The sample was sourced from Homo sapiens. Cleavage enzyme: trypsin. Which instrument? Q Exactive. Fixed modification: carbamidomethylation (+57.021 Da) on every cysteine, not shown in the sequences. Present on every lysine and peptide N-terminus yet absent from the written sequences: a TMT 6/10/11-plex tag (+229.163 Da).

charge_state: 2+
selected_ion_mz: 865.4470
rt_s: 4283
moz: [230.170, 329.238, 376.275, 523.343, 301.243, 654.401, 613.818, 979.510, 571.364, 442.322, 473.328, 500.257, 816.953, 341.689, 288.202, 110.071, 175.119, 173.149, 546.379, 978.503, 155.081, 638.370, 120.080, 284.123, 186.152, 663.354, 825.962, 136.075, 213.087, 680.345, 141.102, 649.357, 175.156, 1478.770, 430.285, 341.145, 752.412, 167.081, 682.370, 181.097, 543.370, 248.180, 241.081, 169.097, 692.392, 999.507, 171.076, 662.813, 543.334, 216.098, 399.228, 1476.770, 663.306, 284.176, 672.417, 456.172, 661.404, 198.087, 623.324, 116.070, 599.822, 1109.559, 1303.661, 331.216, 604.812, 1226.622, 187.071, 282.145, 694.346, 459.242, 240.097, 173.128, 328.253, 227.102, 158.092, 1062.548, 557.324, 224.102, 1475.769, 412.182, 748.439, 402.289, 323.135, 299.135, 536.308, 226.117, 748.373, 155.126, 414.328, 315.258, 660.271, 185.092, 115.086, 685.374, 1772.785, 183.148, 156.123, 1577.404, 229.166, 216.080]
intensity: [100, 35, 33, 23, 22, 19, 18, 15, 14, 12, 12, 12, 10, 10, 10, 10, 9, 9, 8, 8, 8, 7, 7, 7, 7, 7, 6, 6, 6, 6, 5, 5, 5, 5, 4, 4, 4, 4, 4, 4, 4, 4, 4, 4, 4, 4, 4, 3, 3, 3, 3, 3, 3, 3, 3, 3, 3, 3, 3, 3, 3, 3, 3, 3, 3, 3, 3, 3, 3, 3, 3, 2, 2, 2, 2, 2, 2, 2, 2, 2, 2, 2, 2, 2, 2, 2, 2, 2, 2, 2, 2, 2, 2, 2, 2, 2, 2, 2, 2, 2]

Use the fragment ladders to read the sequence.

Neutral precursor mass: 1728.879 Da, from m/z 865.4470 at charge 2+.

y ladder, read from the C-terminal end, beginning with water plus a proton (19.018):
y1 376.275: +357.257 = K(+229.16)
y2 523.343: +147.068 = F
y3 638.370: +115.027 = D
y4 752.412: +114.042 = N
y6 978.503: +226.091 = possibly E + P (order not shown)
Going from the last y ion to the whole peptide (MH+): 751.38 = a gap that this step does not resolve

We read the b series from the N-terminus, starting from a proton (1.007):
b1 329.238: +328.231 = V with the terminal +229.16
b2 442.322: +113.084 = L/I
b3 571.364: +129.042 = E

From b 571.364, y 978.503 and the neutral mass: 181.03 = T(+79.97)

Reading, N- to C-terminus: VLET[+79.9663][226.091]NDFK (unresolved stretches are given as masses). Leu and Ile weigh the same, so both are written L.

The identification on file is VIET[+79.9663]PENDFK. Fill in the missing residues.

Gap 226.091 -> PE (226.095)
The peptide's calculated mass is 1728.874 Da.

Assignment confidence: very high, 99%
Marked peaks: {"120.08": "imm F", "230.17": "cleaved tag", "301.24": "a1", "323.14": "int. PEN-H2O", "329.24": "b1", "341.15": "int. PEN", "376.28": "y1", "414.33": "a2", "442.32": "b2", "456.17": "int. PEND", "523.34": "y2", "543.37": "a3", "571.36": "b3", "638.37": "y3", "654.40": "b4-H3PO4", "752.41": "y4", "978.50": "y6", "1109.56": "b8-H3PO4", "1303.66": "y9-H3PO4"}